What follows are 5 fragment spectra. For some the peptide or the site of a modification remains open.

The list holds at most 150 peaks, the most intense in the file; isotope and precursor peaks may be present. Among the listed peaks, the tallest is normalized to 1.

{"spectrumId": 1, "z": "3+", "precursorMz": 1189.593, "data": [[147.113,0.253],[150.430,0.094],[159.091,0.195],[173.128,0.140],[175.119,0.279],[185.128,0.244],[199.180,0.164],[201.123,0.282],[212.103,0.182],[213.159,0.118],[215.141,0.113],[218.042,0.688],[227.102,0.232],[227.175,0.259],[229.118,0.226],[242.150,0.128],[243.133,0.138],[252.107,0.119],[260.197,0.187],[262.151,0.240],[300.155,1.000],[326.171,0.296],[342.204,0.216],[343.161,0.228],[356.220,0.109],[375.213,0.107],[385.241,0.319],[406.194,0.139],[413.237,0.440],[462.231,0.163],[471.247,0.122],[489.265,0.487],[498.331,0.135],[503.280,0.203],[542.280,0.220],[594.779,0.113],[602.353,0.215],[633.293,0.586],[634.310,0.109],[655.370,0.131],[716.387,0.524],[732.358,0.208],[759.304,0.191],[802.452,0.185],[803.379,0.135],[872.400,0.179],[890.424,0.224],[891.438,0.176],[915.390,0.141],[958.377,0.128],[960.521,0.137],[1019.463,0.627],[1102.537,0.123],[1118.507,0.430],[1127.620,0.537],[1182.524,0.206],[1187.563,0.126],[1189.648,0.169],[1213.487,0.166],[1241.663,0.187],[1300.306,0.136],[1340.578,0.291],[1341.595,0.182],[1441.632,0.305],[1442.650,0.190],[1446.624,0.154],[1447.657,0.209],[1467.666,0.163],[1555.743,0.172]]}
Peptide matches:
1) NHTYNELFVSGGFIVSDESILNPEVVTVENLK as its M+3 isotope, 70%
2) NHTYNELFVSGGFIVSDESILN(deam)PEVVTVENLK as its M+2 isotope, 20%
Either deamidation, or the instrument picked a heavier isotope.
Peak assignments (first sequence): b8+ = 1019.463; y10+ = 1127.620; b9+ = 1118.507; internal PEV = 326.171; y1+ = 147.113; internal VEN = 343.161; y5+ = 602.353; y4+ = 503.280; b6+ = 759.304; y2+ = 260.197; y11+ = 1241.663; y7+ = 802.452; b7+ = 872.400; b10-H2O+ = 1187.563; b2+ = 252.107; b10-NH3++ = 594.779

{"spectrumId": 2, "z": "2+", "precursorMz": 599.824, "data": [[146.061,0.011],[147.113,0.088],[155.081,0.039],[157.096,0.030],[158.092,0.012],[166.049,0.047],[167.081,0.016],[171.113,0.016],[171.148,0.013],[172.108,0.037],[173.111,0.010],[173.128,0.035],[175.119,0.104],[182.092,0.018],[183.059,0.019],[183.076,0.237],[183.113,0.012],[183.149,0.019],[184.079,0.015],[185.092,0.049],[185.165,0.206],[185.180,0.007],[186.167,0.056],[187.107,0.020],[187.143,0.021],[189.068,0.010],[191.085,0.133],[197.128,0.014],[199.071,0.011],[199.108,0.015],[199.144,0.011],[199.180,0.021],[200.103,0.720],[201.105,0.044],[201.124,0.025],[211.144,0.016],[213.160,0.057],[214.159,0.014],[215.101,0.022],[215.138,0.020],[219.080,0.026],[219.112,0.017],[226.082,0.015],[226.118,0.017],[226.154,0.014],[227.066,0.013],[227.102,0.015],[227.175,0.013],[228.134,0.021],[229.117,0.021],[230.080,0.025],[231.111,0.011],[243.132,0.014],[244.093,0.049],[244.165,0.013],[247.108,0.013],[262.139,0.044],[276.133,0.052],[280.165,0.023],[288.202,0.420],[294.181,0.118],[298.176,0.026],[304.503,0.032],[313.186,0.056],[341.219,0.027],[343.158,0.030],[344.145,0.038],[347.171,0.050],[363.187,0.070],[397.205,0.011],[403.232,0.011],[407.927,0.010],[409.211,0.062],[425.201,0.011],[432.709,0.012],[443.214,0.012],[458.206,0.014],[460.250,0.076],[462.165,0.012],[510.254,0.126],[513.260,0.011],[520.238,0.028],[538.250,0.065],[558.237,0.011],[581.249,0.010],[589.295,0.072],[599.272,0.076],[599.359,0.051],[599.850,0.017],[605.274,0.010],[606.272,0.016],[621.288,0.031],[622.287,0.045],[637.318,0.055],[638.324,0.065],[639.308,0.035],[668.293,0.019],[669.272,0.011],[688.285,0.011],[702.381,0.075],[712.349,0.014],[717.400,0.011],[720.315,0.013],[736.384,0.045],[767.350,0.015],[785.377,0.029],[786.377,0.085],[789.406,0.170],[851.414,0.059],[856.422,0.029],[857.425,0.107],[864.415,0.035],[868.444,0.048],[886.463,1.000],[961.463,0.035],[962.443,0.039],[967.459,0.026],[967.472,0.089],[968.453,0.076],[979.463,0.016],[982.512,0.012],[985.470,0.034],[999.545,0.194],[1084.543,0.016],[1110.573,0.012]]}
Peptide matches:
1) AQLPSLEGDLR, 99%
PTMs: none
Molecular formula: C51H87N15O18
Termini: one end was not made by the enzyme
Peak assignments: y8+ = 886.463; b2+ = 200.103; y2+ = 288.202; b2-NH3+ = 183.076; y9+ = 999.545; y7+ = 789.406; y1+ = 175.119; y4+ = 460.250; y6+ = 702.381; y5+ = 589.295; b3+ = 313.186; internal PS = 185.092; y8-H2O+ = 868.444; b2+ isotope = 201.105; a2+ = 172.108; internal SL-CO = 173.128; internal PS-CO = 157.096; internal LPS = 298.176; internal SL = 201.124; internal LPS-H2O = 280.165; internal DL = 229.117; internal LE-CO = 215.138; internal LP-CO = 183.149; b2-H2O+ = 182.092; internal LP = 211.144; internal PS-H2O = 167.081; b2-NH3+ isotope = 184.079; internal LE = 243.132; y1-NH3+ = 158.092; y10-NH3+ = 1110.573; y9-NH3+ = 982.512; internal SL-H2O = 183.113; y3+ = 403.232; a2+ isotope = 173.111

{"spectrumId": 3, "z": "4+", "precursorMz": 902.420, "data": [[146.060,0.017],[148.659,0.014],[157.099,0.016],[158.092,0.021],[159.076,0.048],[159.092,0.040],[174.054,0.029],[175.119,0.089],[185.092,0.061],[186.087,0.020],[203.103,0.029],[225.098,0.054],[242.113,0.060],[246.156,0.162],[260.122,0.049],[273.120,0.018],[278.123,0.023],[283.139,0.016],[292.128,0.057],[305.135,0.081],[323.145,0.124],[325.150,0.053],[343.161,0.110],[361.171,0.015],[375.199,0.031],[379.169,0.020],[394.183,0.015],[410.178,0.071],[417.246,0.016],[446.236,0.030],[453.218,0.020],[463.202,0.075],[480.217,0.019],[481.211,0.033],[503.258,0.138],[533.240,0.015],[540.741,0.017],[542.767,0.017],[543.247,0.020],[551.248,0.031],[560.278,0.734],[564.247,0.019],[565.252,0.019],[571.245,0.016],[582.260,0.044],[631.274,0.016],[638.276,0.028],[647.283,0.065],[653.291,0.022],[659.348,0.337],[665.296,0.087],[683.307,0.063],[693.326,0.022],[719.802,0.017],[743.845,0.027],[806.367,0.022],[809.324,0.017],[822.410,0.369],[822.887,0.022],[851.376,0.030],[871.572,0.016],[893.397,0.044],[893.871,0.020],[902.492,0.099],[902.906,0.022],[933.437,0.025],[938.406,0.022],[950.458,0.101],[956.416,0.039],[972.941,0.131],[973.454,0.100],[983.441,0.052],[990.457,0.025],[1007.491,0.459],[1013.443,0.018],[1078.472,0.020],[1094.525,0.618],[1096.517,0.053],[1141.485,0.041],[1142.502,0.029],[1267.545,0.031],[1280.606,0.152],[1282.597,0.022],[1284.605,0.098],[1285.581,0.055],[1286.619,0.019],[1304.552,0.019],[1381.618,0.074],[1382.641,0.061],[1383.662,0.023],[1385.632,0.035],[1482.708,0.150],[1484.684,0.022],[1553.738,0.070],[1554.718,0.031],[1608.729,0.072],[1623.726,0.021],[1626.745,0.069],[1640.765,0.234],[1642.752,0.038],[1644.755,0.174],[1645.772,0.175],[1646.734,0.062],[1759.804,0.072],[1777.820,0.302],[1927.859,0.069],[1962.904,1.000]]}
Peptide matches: unknown

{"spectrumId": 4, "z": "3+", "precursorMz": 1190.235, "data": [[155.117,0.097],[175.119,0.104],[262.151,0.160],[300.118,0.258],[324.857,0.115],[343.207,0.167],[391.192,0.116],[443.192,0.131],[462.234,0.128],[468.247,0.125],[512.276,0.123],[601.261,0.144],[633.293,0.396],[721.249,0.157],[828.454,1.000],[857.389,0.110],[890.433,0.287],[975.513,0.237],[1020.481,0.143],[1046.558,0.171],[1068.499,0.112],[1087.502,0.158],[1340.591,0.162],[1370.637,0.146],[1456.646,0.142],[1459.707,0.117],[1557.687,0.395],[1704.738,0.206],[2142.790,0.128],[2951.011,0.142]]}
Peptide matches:
1) EPSFASPAGLEPGLPSDVLFTSTC[+119.0041]AFPSSTLPAR, 40%
Peak assignments: y8+ = 828.454; y14+ = 1557.687; internal PSD = 300.118; y9+ = 975.513; y15+ = 1704.738; y10+ = 1046.558; y3+ = 343.207; b6-H2O+ = 601.261; y13+ = 1456.646; b4-H2O+ = 443.192; b11-H2O+ = 1068.499; y1+ = 175.119

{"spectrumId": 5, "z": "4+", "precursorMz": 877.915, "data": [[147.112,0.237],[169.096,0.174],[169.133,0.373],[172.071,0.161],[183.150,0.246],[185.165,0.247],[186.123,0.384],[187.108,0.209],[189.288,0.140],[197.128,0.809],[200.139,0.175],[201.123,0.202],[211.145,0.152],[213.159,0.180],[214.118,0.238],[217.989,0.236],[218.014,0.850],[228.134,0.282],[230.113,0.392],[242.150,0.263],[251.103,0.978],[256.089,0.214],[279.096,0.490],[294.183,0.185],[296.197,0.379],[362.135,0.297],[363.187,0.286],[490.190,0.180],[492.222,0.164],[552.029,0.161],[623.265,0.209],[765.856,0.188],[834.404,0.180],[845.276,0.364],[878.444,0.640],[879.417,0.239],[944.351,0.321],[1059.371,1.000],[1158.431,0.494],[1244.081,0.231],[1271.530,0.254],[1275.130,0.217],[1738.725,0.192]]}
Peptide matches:
1) DYTQINVGNLELSANHNILQIVDVC[+119.0041]MESEK, 40%
Peak assignments: y8+ = 1059.371; a2+ = 251.103; y9+ = 1158.431; b2+ = 279.096; internal TQ = 230.113; internal NV-CO = 186.123; y6+ = 845.276; y7+ = 944.351; b3-H2O+ = 362.135; y3+ = 363.187; internal IN = 228.134; internal QI = 242.150; y10+ = 1271.530; internal IV-CO = 185.165; internal NV = 214.118; y1+ = 147.112; y21-NH3++ = 1244.081; y5+ = 623.265; internal LS = 201.123; internal IV = 213.159; b4-H2O+ = 490.190; b7+ = 834.404; internal IN-CO = 200.139; y4+ = 492.222; internal GN = 172.071

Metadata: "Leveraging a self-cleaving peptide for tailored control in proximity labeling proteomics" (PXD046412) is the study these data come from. Organism(s): Homo sapiens. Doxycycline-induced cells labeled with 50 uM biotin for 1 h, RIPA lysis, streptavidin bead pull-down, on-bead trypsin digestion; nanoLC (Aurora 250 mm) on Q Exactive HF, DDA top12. Digestion protease: trypsin. Tandem mass spectra were obtained on Q Exactive HF. These are deconvoluted peaks, so an ion of higher charge, the precursor included, can appear at its 1+ m/z.